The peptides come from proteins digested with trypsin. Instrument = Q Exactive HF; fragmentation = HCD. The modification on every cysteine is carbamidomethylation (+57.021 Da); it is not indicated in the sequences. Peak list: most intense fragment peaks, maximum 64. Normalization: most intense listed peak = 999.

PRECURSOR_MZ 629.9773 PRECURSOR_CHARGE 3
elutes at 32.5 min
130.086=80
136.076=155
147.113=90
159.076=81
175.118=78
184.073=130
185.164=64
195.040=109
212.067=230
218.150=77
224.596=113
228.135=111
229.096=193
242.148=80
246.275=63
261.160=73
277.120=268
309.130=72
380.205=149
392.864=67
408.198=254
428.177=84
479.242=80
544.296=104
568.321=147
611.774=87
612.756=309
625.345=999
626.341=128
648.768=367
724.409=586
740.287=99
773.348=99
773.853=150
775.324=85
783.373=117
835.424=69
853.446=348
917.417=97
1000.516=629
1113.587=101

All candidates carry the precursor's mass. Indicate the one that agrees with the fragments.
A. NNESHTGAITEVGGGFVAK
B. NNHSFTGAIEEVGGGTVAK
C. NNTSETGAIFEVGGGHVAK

The peptide is NNTSETGAIFEVGGGHVAK (C). The number of matched b and y ions is 5 for A, 3 for B and 10 for C.

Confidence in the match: very strong
Interpreted peaks:
130.086: y1-NH3
147.113: y1
159.076: internal TG
212.067: b2-NH3
218.150: y2
229.096: b2
242.148: internal GAI
261.160: internal IF
277.120: internal FE
309.130: internal GGGH
568.321: y6
625.345: y7
724.409: y8
775.324: b8
853.446: y9
1000.516: y10
1113.587: y11